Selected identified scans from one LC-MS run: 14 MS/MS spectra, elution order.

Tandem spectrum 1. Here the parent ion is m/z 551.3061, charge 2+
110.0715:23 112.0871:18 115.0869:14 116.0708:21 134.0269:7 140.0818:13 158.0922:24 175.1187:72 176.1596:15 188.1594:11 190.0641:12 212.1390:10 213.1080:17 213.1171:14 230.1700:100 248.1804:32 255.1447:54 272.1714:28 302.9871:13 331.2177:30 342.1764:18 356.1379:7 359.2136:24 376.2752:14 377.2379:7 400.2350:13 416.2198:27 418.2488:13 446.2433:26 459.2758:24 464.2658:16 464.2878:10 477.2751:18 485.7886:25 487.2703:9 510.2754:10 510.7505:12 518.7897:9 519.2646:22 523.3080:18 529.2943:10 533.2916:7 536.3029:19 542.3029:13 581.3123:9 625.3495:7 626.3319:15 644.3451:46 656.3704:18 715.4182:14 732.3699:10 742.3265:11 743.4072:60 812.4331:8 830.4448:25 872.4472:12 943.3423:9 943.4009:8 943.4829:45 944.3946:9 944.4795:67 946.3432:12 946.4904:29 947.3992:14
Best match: [TMT6plex]-ESPTVSPR, probability 99%
Bond coverage: 6 of 7 | Residues whose order the peaks leave open: P3-T4
Ions assigned: 230.17 -> intact tag | 175.12 -> y1 | 743.41 -> b5 | 255.14 -> y2-NH3 | 644.35 -> b4 | 331.22 -> a1 | 272.17 -> y2 | 446.24 -> b2 | 830.44 -> b6 | 158.09 -> y1-NH3 | 359.21 -> b1 | 656.37 -> y6 | 112.09 -> imm(R-NH3) | 342.18 -> y3-NH3 | 626.33 -> b4-H2O | 715.42 -> a5 | 542.30 -> precursor-H2O++ | 418.25 -> a2 | 812.43 -> b6-H2O

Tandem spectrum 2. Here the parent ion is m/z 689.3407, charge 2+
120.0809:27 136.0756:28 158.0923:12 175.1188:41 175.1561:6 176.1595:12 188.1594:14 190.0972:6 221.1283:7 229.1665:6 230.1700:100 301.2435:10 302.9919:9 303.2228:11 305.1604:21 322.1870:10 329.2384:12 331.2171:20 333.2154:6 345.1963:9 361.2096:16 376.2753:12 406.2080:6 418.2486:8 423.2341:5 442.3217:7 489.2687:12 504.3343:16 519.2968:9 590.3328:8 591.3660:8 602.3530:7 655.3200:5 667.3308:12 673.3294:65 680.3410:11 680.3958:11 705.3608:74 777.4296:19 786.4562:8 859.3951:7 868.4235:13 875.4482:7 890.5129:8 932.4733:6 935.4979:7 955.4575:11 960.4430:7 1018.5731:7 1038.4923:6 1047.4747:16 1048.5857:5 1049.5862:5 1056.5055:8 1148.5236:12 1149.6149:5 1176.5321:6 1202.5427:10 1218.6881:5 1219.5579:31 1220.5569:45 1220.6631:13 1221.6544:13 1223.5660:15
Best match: [TMT6plex]-TSTADYSTFR, probability 99%
Bond coverage: 9 of 9 | Residues whose order the peaks leave open: none
Ions assigned: 230.17 -> intact tag | 705.36 -> b5 | 673.33 -> y5 | 175.12 -> y1 | 136.08 -> imm(Y) | 120.08 -> imm(F) | 305.16 -> y2-NH3 | 331.22 -> b1 | 1047.47 -> y9 | 868.42 -> b6 | 158.09 -> y1-NH3 | 303.22 -> a1 | 955.46 -> b7 | 680.34 -> precursor-H2O++ | 322.19 -> y2 | 519.30 -> b3 | 590.33 -> b4 | 418.25 -> b2 | 1056.51 -> b8 | 960.44 -> y8 | 859.40 -> y7 | 406.21 -> y3-NH3 | 1038.49 -> b8-H2O | 423.23 -> y3 | 655.32 -> y5-H2O
Further peaks fit a co-eluting peptide: [TMT6plex]-MQLSGEGAK[TMT6plex] [z=2] - 376.28 -> y1 | 489.27 -> b2 | 504.33 -> y3 | 602.35 -> b3 | 777.43 -> y6 | 875.45 -> b6 | 890.51 -> y7 | 932.47 -> b7 | 1018.57 -> y8

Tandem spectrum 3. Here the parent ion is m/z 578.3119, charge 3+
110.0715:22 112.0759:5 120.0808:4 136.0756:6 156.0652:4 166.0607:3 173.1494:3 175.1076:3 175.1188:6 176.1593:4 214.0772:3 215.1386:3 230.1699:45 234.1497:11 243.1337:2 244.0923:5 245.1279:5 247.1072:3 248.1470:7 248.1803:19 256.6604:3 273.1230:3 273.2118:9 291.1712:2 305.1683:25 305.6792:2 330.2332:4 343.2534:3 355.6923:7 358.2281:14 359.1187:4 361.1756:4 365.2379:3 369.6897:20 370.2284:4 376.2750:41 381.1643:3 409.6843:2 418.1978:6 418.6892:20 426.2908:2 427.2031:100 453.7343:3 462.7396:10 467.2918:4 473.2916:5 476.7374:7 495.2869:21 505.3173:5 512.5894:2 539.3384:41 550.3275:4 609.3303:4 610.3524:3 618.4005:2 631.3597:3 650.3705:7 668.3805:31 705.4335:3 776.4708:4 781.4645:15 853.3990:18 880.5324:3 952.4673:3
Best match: [TMT6plex]-QHNEDVLEYK[TMT6plex], probability 99%
Bond coverage: 9 of 9 | Residues whose order the peaks leave open: none
Ions assigned: 427.20 -> b5++ | 230.17 -> intact tag | 539.34 -> y2 | 376.28 -> y1 | 668.38 -> y3 | 305.17 -> b3++ | 110.07 -> imm(H) | 495.29 -> b2 | 418.69 -> b5-NH3++ | 369.69 -> b4++ | 853.40 -> b5 | 781.46 -> y4 | 358.23 -> b1 | 476.74 -> b6++ | 248.15 -> b2++ | 650.37 -> y3-H2O | 136.08 -> imm(Y) | 418.20 -> b5-H2O++ | 244.09 -> internal NE | 467.29 -> a2 | 609.33 -> b3 | 330.23 -> a1 | 359.12 -> internal NED | 361.18 -> b4-NH3++ | 952.47 -> b6 | 215.14 -> internal LE-CO | 880.53 -> y5 | 243.13 -> internal LE

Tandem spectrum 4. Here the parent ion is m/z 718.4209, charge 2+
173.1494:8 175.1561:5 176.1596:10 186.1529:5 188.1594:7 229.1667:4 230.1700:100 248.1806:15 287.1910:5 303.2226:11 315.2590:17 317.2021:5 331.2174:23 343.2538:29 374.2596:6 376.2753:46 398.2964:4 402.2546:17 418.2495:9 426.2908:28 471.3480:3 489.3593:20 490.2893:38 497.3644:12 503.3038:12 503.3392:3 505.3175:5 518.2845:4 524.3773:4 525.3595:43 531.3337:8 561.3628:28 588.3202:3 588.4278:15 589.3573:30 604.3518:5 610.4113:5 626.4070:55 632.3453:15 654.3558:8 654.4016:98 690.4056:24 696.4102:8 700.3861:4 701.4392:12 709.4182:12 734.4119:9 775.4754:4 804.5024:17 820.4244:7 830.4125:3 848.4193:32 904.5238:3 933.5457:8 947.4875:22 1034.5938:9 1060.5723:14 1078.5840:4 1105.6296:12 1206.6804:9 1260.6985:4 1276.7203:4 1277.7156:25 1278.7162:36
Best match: [TMT6plex]-TATESEVLK[TMT6plex], probability 99%
Bond coverage: 7 of 8 | Residues whose order the peaks leave open: S5-E6
Ions assigned: 230.17 -> intact tag | 376.28 -> y1 | 848.42 -> b6 | 331.22 -> b1 | 947.49 -> b7 | 489.36 -> y2 | 402.25 -> b2 | 804.50 -> y5 | 632.35 -> b4 | 588.43 -> y3 | 1060.57 -> b8 | 1105.63 -> y8 | 503.30 -> b3 | 709.42 -> precursor-H2O++ | 303.22 -> a1 | 1034.59 -> y7 | 933.55 -> y6 | 820.42 -> a6 | 374.26 -> a2 | 604.35 -> a4 | 471.35 -> y2-H2O | 830.41 -> b6-H2O

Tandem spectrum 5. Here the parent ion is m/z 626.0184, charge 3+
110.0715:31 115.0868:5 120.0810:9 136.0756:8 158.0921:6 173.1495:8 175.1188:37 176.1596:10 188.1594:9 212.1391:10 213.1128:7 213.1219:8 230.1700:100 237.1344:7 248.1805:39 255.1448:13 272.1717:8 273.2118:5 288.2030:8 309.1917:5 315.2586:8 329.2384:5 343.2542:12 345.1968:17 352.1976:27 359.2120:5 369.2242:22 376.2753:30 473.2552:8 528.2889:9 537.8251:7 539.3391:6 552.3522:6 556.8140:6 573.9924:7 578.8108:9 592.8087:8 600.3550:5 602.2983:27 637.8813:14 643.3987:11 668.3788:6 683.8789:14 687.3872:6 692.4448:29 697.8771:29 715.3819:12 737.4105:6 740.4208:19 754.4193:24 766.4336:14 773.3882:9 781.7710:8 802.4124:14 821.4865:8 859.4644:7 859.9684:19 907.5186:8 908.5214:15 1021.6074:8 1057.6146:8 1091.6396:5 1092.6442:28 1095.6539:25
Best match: [TMT6plex]-DQELSPREPLLPPR, probability 99%
Bond coverage: 11 of 13 | Residues whose order the peaks leave open: P6-R7, P9-L10
Ions assigned: 230.17 -> intact tag | 175.12 -> y1 | 692.44 -> y6 | 697.88 -> b10++ | 352.20 -> y3-NH3 | 602.30 -> b3 | 754.42 -> b11++ | 369.22 -> y3 | 345.20 -> b1 | 802.41 -> b5 | 637.88 -> y11++ | 766.43 -> y13++ | 255.14 -> y2-NH3 | 715.38 -> b4 | 528.29 -> b7++ | 1057.61 -> y9-NH3 | 272.17 -> y2 | 473.26 -> b2 | 821.49 -> y7 | 592.81 -> b8++ | 537.83 -> y9++ | 158.09 -> y1-NH3 | 687.39 -> a4

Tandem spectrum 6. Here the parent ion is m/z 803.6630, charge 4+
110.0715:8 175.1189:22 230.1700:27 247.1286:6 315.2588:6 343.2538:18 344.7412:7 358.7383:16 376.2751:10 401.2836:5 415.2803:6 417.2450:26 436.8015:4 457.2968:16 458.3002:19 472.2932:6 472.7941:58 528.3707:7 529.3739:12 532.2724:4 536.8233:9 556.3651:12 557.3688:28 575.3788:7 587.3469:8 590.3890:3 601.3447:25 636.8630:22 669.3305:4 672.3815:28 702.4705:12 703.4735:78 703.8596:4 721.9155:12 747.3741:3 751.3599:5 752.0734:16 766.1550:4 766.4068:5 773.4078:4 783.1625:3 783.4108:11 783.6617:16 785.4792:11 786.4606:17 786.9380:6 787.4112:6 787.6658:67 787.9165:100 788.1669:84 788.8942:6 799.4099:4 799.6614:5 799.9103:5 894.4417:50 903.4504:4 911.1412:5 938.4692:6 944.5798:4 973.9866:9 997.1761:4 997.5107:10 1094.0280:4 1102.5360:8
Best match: [TMT6plex]-K[TMT6plex]EIDQEAAVEM[Oxidation]SQLRDPQHDLER, probability 99%
Bond coverage: 15 of 22 | Residues whose order the peaks leave open: K1-E2, E10-M11, Q13-D16, P17-Q18, L21-E22
Ions assigned: 787.92 -> precursor-CH4SO++++ iso1 | 788.17 -> precursor-CH4SO++++ iso2 | 787.67 -> precursor-CH4SO++++ | 472.79 -> b4++ | 894.44 -> y7 | 672.38 -> b8++ | 230.17 -> intact tag | 417.25 -> y3 | 601.34 -> b6++ | 636.86 -> b7++ | 175.12 -> y1 | 358.74 -> b2++ | 721.92 -> b9++ | 536.82 -> b5++ | 110.07 -> imm(H) | 415.28 -> b3++ | 799.66 -> precursor-NH3++++ iso1 | 799.91 -> precursor-NH3++++ iso2 | 773.41 -> b16+++ | 532.27 -> y4 | 799.41 -> precursor-NH3++++ | 669.33 -> y5 | 703.86 -> y11++ | 944.58 -> b4 | 747.37 -> y12++

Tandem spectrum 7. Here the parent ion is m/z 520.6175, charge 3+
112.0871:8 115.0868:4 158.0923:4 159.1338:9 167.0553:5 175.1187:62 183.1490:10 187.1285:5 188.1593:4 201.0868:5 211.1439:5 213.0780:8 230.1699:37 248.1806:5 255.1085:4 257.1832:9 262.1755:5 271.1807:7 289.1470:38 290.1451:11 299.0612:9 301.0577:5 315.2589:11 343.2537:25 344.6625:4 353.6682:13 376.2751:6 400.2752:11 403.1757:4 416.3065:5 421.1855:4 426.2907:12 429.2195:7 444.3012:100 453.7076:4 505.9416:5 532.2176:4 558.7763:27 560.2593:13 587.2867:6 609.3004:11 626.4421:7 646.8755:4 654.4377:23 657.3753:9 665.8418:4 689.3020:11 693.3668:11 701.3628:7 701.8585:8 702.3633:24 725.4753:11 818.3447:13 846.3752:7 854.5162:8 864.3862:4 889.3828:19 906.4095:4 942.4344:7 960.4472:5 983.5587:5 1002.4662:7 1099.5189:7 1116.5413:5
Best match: [TMT6plex]-LTPLAEEMRDR, probability 99%
Bond coverage: 8 of 10 | Residues whose order the peaks leave open: P3-L4, M8-R9
Ions assigned: 444.30 -> b2 | 175.12 -> y1 | 289.15 -> y4++ | 230.17 -> intact tag | 558.78 -> y9++ | 343.25 -> b1 | 654.44 -> b4 | 889.38 -> y7-NH3 | 560.26 -> y4-NH3 | 353.67 -> y5++ | 818.34 -> y6-NH3 | 426.29 -> b2-H2O | 689.30 -> y5-NH3 | 315.26 -> a1 | 725.48 -> b5 | 609.30 -> y10++ | 290.15 -> y2 | 693.37 -> b10++ | 183.15 -> internal PL-CO | 112.09 -> imm(R-NH3) | 854.52 -> b6 | 626.44 -> a4 | 1002.47 -> y8-NH3 | 1099.52 -> y9-NH3 | 429.22 -> y3-NH3 | 1116.54 -> y9 | 201.09 -> internal AE | 211.14 -> internal PL | 416.31 -> a2 | 983.56 -> b7 | 158.09 -> y1-NH3 | 453.71 -> y7++ | 906.41 -> y7 | 344.66 -> y5-H2O++ | 532.22 -> internal EMRD | 403.18 -> internal MRD

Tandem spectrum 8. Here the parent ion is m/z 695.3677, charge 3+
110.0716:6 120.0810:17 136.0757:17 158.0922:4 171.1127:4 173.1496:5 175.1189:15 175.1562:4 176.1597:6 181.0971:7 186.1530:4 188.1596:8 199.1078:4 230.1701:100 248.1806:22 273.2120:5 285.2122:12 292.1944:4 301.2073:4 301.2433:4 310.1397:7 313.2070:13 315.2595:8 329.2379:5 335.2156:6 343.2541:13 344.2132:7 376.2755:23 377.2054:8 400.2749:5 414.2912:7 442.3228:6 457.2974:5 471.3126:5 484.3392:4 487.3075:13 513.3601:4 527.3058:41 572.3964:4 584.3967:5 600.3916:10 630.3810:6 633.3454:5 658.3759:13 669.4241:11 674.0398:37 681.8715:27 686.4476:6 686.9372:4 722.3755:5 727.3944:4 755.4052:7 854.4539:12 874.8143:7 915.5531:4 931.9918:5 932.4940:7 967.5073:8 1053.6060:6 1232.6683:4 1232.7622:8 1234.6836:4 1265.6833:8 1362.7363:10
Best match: [TMT6plex]-M[Oxidation]PTFPPDYGFPGRK[TMT6plex], probability 99%
Bond coverage: 7 of 13 | Residues whose order the peaks leave open: P2-T3, P6-D7, Y8-F10, P11-R13
Ions assigned: 230.17 -> intact tag | 527.31 -> y7++ | 674.04 -> precursor-CH4SO+++ | 681.87 -> y10++ | 376.28 -> y1 | 120.08 -> imm(F) | 136.08 -> imm(Y) | 658.38 -> b4-CH4SO | 854.45 -> y13++ | 669.42 -> y4-NH3 | 1362.74 -> y10 | 1265.68 -> y9 | 377.21 -> b1 | 967.51 -> b7-CH4SO | 310.14 -> internal PPD | 755.41 -> y11++ | 686.45 -> y4 | 335.22 -> y4-NH3++ | 1053.61 -> y7 | 722.38 -> b4 | 633.35 -> y9++

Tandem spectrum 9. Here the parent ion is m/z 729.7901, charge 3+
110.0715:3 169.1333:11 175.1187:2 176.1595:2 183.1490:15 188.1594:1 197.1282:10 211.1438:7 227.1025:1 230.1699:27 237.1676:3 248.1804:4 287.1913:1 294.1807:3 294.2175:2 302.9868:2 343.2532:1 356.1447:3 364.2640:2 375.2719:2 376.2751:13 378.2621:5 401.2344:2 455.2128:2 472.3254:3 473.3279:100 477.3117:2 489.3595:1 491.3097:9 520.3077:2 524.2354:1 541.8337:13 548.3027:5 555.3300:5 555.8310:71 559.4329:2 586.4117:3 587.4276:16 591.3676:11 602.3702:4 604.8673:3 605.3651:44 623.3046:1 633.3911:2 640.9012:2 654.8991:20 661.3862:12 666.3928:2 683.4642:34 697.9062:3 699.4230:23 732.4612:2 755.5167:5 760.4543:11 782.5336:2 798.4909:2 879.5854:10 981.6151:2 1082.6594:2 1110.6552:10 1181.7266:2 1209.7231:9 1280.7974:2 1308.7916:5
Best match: [TMT6plex]-K[TMT6plex]PAPEEVVPVPIPK[TMT6plex], probability 99%
Bond coverage: 11 of 13 | Residues whose order the peaks leave open: P2-A3, P4-E5
Ions assigned: 473.33 -> y2 | 555.83 -> b6++ | 605.37 -> b7++ | 683.46 -> y4 | 230.17 -> intact tag | 654.90 -> b8++ | 587.43 -> b1 | 183.15 -> internal PI-CO | 376.28 -> y1 | 169.13 -> internal VP-CO | 879.59 -> y6 | 197.13 -> internal VP | 1110.66 -> b6 | 491.31 -> b5++ | 1209.72 -> b7 | 211.14 -> internal PI | 378.26 -> b3++ | 1308.79 -> b8 | 755.52 -> b3 | 294.18 -> internal PVP | 586.41 -> y3 | 237.17 -> y2++ | 356.14 -> internal PEE | 1181.73 -> a7 | 782.53 -> y5 | 1280.80 -> a8 | 559.43 -> a1 | 455.21 -> internal PEEV | 981.62 -> b5 | 1082.66 -> a6 | 294.22 -> b1++ | 227.10 -> internal PE | 524.24 -> internal PAPEE | 623.30 -> internal PAPEEV

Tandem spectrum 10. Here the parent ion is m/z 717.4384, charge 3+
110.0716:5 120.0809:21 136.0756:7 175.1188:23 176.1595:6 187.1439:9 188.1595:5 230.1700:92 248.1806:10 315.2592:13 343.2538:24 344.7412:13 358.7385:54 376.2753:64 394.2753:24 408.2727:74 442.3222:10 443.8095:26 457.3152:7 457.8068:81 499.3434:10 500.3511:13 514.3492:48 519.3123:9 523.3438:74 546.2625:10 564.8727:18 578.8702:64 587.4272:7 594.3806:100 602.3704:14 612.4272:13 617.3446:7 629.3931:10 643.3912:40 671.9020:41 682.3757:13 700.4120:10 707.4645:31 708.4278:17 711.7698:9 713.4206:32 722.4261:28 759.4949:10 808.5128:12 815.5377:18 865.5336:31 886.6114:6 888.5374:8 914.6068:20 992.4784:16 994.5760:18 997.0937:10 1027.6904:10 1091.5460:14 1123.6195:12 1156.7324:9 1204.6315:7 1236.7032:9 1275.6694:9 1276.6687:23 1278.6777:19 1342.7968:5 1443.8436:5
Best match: [TMT6plex]-K[TMT6plex]EVVLEEGTIAFK[TMT6plex], probability 99%
Bond coverage: 12 of 12 | Residues whose order the peaks leave open: none
Ions assigned: 594.38 -> y3 | 230.17 -> intact tag | 457.81 -> b4++ | 408.27 -> b3++ | 523.34 -> y2 | 578.87 -> b6++ | 376.28 -> y1 | 358.74 -> b2++ | 514.35 -> b5++ | 671.90 -> b8++ | 643.39 -> b7++ | 713.42 -> b9-H2O++ | 865.53 -> y6 | 707.46 -> y4 | 722.43 -> b9++ | 120.08 -> imm(F) | 914.61 -> b4 | 994.58 -> y7 | 815.54 -> b3 | 808.51 -> y5 | 1123.62 -> y8 | 1027.69 -> b5 | 1236.70 -> y9 | 1156.73 -> b6 | 711.77 -> precursor-NH3+++ | 587.43 -> b1 | 886.61 -> a4 | 1443.84 -> b9 | 1342.80 -> b8

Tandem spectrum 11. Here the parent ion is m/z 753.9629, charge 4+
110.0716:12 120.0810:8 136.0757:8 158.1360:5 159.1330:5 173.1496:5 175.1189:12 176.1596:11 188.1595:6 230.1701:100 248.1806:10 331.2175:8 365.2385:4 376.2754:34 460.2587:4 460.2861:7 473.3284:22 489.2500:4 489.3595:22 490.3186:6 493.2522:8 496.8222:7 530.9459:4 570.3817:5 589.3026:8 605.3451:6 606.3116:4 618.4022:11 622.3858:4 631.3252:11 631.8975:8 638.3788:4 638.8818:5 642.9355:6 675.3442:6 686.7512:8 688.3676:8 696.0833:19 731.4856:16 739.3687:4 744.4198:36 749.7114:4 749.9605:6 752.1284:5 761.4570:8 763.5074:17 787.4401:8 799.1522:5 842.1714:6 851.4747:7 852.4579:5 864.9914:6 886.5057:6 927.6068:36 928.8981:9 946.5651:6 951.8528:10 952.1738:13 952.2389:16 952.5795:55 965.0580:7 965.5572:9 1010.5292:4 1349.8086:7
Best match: [TMT6plex]-TEEVVVK[TMT6plex]EDLQK[TMT6plex]PVLELK[TMT6plex], probability 99%
Bond coverage: 14 of 17 | Residues whose order the peaks leave open: E8-D9, L10-Q11, P13-V14
Ions assigned: 230.17 -> intact tag | 744.42 -> b9++ | 927.61 -> y6 | 376.28 -> y1 | 489.36 -> y2 | 696.08 -> b12+++ | 763.51 -> y9++ | 731.49 -> y4 | 618.40 -> y3 | 688.37 -> b4 | 761.46 -> b14+++ | 589.30 -> b3 | 787.44 -> b5 | 331.22 -> b1 | 642.94 -> y7++ | 749.96 -> precursor-NH3++++ iso1 | 864.99 -> b11++ | 886.51 -> b6 | 842.17 -> b16+++ | 799.15 -> b15+++ | 749.71 -> precursor-NH3++++ | 460.26 -> b2 | 622.39 -> b7++

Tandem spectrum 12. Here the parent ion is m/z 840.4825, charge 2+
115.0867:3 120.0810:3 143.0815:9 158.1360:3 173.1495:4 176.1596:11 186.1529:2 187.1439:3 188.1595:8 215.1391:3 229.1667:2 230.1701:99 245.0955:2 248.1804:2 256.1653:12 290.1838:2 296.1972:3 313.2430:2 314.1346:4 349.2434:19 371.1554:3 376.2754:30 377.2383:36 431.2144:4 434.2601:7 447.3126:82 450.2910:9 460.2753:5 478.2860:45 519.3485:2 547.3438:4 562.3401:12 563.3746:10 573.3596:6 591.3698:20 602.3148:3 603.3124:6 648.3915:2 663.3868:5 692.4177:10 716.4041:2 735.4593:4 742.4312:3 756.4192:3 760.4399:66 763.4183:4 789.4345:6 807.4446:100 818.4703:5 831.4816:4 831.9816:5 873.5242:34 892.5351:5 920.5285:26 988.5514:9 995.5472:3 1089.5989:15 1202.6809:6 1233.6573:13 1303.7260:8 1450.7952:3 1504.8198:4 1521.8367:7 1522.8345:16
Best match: [TMT6plex]-FTITDLPTDAK[TMT6plex], probability 99%
Bond coverage: 10 of 10 | Residues whose order the peaks leave open: none
Ions assigned: 807.44 -> b5 | 230.17 -> intact tag | 447.31 -> y2 | 760.44 -> y5 | 478.29 -> b2 | 377.24 -> b1 | 873.52 -> y6 | 376.28 -> y1 | 920.53 -> b6 | 591.37 -> b3 | 349.24 -> a1 | 1089.60 -> y8 | 1233.66 -> b9 | 562.34 -> y3 | 692.42 -> b4 | 563.37 -> a3 | 988.55 -> y7 | 450.29 -> a2 | 1303.73 -> y10 | 789.43 -> b5-H2O | 1202.68 -> y9 | 573.36 -> b3-H2O | 831.98 -> precursor-H2O++ iso1 | 663.39 -> y4 | 460.28 -> b2-H2O | 892.54 -> a6 | 831.48 -> precursor-H2O++ | 314.13 -> internal PTD | 431.21 -> internal TITD | 742.43 -> y5-H2O | 120.08 -> imm(F) | 187.14 -> internal TI-CO | 215.14 -> internal TI

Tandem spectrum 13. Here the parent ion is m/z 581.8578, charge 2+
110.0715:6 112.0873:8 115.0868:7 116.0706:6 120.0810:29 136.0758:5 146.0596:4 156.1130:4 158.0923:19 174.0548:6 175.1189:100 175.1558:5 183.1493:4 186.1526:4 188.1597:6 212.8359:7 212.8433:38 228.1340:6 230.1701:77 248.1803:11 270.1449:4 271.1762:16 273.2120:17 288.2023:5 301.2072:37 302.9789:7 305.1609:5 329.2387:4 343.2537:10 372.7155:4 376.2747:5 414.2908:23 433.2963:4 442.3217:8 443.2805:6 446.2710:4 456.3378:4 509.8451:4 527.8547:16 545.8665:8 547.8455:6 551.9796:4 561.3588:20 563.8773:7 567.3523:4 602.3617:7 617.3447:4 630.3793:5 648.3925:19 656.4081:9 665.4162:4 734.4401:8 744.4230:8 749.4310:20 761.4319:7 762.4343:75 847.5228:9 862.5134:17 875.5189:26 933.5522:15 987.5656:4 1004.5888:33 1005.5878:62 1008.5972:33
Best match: [TMT6plex]-ALFSNLLR, probability 99%
Bond coverage: 7 of 7 | Residues whose order the peaks leave open: none
Ions assigned: 175.12 -> y1 | 230.17 -> intact tag | 762.43 -> b5 | 301.21 -> b1 | 120.08 -> imm(F) | 875.52 -> b6 | 414.29 -> b2 | 561.36 -> b3 | 749.43 -> y6 | 158.09 -> y1-NH3 | 648.39 -> b4 | 862.51 -> y7 | 273.21 -> a1 | 271.18 -> y2-NH3 | 847.52 -> a6 | 744.42 -> b5-H2O | 734.44 -> a5 | 112.09 -> imm(R-NH3) | 602.36 -> y5 | 228.13 -> internal NL | 630.38 -> b4-H2O | 288.20 -> y2

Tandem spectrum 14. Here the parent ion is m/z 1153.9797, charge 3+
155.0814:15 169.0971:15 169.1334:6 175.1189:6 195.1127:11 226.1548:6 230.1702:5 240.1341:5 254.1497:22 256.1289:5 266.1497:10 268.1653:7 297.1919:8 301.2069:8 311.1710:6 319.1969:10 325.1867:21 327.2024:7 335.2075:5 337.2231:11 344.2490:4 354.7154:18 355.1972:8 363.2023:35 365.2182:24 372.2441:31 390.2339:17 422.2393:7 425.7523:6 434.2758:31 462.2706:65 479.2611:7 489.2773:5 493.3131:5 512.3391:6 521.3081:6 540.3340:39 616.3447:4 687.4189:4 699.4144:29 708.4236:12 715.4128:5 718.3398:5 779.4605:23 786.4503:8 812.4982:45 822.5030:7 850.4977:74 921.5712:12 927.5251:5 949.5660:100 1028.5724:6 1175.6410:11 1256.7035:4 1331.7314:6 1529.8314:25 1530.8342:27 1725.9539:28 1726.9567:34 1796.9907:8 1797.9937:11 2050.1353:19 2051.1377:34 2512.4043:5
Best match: [TMT6plex]-AAPAPAAAVPPPAVPGVAPVPTGVFTDIPISNIR, probability 99%
Bond coverage: 19 of 33 | Residues whose order the peaks leave open: P3-A4, P5-A6, P10-V14, P15-V17, P19-V20, P21-T22, G23-V24, P29-I30, S31-I33
Ions assigned: 949.57 -> b9 | 850.50 -> b8 | 462.27 -> internal PPPAV | 812.50 -> y7 | 540.33 -> b4 | 363.20 -> internal PPPA | 2051.14 -> y20 iso1 | 1726.96 -> y16 iso1 | 372.24 -> b2 | 699.41 -> y6 | 1725.95 -> y16 | 1530.83 -> y14 iso1 | 1529.83 -> y14 | 365.22 -> internal AVPP | 779.46 -> b7 | 254.15 -> internal VPG | 325.19 -> internal AVPG | 2050.14 -> y20 | 169.10 -> internal AP | 155.08 -> internal PG | 921.57 -> a9 | 708.42 -> b6 | 195.11 -> internal PP | 1175.64 -> y10 | 1797.99 -> y17 iso1 | 266.15 -> internal PAP | 301.21 -> b1 | 1796.99 -> y17 | 355.20 -> internal VPTG | 268.17 -> internal AVP | 479.26 -> internal PAPAAA | 422.24 -> internal PAVPG | 822.50 -> a8 | 175.12 -> y1 | 521.31 -> internal PAVPGV | 1331.73 -> y12 | 311.17 -> internal APAA | 1028.57 -> y9 | 512.34 -> a4 | 927.53 -> y8 | 256.13 -> internal PTG | 240.13 -> internal APA | 489.28 -> y4 | 230.17 -> intact tag | 1256.70 -> y11-H2O | 344.25 -> a2

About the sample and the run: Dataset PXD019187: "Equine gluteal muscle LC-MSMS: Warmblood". Source organism: Equus caballus. The sample: strain: Warmblood; material: gluteus medius muscle; mixed groups: myofibrillar myopathy and control horses in one TMT10 set; extract: RIPA buffer protein extract, tryptic peptides. The sample was digested using trypsin. Acquired on Q Exactive HF.